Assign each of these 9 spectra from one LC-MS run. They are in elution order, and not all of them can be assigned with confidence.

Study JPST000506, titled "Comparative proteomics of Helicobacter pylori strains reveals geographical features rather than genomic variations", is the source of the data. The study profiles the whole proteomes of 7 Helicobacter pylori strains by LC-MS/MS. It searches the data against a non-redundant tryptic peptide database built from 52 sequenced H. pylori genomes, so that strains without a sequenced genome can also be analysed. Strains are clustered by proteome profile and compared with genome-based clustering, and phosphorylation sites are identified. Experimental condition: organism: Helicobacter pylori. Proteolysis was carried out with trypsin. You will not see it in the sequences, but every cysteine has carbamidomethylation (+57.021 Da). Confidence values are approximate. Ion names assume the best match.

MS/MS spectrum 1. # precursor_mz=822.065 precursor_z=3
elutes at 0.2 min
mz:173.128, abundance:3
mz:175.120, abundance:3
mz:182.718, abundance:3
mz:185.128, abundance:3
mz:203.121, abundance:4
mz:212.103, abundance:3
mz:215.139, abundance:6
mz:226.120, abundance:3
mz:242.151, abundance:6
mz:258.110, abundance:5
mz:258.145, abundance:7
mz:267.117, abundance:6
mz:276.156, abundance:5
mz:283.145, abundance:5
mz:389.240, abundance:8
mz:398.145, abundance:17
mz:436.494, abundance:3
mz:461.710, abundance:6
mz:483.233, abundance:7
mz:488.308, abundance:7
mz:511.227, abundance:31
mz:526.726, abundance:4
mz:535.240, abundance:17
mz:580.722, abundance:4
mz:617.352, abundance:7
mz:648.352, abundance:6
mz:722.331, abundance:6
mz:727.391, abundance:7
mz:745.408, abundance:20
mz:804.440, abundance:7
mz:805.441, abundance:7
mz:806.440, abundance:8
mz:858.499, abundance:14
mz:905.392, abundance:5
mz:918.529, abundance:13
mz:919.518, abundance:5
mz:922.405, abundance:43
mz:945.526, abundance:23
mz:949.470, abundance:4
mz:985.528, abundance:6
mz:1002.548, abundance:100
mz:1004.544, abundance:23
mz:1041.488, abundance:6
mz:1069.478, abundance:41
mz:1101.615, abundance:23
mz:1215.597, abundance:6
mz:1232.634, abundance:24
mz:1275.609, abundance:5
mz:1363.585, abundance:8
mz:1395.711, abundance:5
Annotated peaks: none
Leading candidate: no peptide assigned
Precursor neutral mass: 2463.173 Da

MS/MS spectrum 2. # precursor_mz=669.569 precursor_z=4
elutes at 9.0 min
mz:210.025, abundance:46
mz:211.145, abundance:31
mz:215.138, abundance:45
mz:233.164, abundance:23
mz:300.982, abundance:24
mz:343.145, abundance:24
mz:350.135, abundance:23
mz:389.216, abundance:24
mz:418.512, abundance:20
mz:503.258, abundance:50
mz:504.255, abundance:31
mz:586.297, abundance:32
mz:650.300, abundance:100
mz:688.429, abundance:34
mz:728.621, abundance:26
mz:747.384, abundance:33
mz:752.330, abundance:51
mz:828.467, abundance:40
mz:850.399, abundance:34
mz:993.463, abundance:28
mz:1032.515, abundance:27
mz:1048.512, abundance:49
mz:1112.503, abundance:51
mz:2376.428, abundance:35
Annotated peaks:
int PI 211.145
b2 215.138
int FDS 350.135
y3 389.216
y4 503.258
y5-CH4SO 586.297
y5 650.300
b6 752.330
y7 850.399
b8 993.463
y9-CH4SO 1048.512
y9 1112.503
Leading candidate: ITNEM(ox)FIQMTQPIFDSLM(ox)NVDR
Probability: 80%
Close rivals: ITNEM(ox)FIQMTQPIYDSLMNVDR [10%]
Precursor neutral mass: 2674.247 Da

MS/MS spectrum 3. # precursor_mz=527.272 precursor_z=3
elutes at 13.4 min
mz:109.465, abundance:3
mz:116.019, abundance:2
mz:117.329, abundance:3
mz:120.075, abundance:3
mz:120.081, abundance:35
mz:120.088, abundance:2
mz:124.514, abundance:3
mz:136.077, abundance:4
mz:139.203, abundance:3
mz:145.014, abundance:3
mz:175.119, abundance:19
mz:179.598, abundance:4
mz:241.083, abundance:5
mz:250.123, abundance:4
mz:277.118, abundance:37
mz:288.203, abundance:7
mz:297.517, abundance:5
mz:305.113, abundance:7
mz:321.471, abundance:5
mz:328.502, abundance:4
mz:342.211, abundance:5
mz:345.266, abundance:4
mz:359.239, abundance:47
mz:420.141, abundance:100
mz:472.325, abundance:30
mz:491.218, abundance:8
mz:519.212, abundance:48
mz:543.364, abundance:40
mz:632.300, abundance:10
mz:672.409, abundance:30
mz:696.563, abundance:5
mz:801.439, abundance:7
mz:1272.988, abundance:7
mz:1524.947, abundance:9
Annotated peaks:
imm F 120.081
y1 175.119
b2 277.118
y2 288.203
Leading candidate: FEPDELDSFVLLR
Probability: 30%
Close rivals: n/a
Precursor neutral mass: 1578.794 Da

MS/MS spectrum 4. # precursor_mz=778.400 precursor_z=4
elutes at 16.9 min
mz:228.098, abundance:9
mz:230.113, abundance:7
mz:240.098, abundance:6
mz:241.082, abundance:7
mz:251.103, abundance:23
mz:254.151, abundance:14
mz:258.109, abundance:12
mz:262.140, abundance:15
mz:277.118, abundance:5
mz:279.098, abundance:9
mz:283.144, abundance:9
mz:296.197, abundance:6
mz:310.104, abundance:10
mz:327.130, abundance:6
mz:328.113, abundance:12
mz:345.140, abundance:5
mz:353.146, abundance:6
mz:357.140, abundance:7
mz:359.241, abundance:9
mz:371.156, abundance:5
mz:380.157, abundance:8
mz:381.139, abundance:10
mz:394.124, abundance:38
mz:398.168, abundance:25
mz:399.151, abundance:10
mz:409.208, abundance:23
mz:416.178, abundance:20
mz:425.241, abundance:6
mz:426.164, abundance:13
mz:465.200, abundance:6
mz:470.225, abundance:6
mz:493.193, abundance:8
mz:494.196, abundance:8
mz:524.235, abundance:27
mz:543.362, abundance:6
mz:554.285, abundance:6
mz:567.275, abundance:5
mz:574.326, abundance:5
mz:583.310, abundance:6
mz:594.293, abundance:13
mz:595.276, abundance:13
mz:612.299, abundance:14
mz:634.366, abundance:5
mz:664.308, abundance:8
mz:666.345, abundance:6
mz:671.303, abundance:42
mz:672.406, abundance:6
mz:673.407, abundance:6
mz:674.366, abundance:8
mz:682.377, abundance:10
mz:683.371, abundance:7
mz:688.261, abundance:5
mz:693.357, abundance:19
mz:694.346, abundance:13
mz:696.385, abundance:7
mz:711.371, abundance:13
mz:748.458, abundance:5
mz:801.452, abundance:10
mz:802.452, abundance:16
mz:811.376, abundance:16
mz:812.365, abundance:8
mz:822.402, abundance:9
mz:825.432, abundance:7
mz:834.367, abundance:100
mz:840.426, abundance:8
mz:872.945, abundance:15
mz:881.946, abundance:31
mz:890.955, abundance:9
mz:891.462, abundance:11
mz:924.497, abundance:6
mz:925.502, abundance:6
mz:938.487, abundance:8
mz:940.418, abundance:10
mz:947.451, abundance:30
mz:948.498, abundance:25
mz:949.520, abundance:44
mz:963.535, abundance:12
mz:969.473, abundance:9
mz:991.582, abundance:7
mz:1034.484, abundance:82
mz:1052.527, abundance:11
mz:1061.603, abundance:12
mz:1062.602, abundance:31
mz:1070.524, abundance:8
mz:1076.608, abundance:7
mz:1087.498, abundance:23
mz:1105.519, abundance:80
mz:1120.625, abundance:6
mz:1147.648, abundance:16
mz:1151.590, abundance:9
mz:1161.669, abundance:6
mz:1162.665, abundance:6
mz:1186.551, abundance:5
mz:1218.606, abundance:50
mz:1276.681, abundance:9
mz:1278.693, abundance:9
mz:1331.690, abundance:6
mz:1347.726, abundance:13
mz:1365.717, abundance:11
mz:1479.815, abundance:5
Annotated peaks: none
Leading candidate: no confident match
Precursor neutral mass: 3109.571 Da

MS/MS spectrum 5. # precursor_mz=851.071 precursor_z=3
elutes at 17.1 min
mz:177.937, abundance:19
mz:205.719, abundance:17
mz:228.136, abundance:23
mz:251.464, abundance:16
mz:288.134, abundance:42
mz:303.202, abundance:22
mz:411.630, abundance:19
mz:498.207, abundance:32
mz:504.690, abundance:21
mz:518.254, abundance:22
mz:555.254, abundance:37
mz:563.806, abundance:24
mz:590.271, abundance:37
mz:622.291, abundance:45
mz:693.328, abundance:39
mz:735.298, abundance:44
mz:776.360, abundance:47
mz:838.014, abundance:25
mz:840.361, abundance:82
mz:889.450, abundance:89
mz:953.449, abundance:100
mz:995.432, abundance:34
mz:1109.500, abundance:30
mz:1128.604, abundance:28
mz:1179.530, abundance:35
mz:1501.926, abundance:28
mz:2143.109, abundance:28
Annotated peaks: none
Leading candidate: unidentified
Precursor neutral mass: 2550.191 Da
Part of the spectrum fits: FPDSSSNPYLAFSAILM(ox)AGM(ox)DGVK [z=3] - y3 303.202, y6 622.291, y7 693.328, b7 735.298, y8 840.361, y9 953.449, b11 1179.530

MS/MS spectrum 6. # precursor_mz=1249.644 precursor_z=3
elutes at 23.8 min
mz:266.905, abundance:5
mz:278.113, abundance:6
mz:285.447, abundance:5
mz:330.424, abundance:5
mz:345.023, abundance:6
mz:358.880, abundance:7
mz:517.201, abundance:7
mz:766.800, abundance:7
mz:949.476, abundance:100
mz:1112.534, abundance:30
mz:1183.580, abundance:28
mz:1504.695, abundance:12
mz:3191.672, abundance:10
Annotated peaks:
y10 949.476
y11 1112.534
Leading candidate: LILPSMIEHDQGTIINLGSIAGTYPYPGGNVYGASK
Probability: 60%
Close rivals: n/a
Precursor neutral mass: 3745.910 Da

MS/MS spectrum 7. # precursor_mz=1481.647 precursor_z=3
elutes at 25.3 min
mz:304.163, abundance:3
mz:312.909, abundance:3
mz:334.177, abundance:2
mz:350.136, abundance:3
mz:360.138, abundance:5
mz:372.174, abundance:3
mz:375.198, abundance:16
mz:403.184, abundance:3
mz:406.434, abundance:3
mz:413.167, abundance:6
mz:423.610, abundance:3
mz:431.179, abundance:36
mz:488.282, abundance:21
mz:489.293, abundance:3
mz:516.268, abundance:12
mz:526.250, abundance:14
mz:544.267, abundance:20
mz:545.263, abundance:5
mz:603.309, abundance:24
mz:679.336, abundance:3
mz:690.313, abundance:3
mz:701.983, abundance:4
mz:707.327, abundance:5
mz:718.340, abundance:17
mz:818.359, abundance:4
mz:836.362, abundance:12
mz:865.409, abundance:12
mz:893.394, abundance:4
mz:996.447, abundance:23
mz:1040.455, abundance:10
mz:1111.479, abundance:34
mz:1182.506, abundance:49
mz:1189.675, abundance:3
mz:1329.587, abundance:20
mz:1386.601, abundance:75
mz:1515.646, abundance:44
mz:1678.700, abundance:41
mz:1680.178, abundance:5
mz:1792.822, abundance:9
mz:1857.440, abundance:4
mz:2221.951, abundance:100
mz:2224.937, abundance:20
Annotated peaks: none
Leading candidate: unidentified
Precursor neutral mass: 4441.919 Da

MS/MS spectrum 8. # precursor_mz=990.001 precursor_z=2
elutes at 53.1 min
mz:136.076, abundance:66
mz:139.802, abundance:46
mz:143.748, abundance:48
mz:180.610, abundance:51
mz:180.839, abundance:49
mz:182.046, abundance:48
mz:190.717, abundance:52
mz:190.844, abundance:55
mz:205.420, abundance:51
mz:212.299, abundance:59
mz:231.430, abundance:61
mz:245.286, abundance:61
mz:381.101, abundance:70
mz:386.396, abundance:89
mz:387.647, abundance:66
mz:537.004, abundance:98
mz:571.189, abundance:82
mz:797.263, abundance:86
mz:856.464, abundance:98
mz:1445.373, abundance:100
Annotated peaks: none
Leading candidate: unknown
Precursor neutral mass: 1977.987 Da

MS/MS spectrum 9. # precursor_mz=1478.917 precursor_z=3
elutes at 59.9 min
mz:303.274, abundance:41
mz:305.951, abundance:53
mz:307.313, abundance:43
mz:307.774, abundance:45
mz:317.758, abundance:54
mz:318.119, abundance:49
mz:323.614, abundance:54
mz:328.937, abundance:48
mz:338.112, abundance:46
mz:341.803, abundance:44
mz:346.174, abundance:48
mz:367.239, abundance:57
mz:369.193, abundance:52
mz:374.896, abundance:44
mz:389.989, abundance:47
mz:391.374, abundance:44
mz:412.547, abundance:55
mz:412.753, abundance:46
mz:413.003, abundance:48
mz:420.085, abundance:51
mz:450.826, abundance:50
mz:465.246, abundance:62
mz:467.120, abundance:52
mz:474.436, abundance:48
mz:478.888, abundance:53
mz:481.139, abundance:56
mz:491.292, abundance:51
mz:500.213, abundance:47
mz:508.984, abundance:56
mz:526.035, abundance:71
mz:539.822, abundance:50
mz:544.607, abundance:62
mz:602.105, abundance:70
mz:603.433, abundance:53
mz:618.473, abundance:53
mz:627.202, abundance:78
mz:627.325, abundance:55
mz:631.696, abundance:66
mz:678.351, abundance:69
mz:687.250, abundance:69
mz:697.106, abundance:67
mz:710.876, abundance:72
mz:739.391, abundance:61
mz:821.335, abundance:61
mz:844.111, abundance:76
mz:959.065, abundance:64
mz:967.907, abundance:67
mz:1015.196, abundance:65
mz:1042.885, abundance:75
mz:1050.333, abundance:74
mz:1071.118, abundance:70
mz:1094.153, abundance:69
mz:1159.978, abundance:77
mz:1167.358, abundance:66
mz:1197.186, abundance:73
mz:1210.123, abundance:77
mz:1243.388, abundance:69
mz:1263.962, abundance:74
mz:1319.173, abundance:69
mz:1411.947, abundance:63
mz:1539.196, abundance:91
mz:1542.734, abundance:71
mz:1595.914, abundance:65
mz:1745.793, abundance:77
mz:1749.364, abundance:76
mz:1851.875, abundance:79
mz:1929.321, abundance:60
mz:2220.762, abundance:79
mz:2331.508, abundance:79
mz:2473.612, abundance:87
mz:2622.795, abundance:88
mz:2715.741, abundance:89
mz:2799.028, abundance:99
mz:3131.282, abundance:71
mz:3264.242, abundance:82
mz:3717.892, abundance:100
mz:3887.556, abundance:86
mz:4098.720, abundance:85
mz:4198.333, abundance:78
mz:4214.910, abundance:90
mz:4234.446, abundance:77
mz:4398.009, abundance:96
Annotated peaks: none
Leading candidate: no reliable match
Precursor neutral mass: 4433.729 Da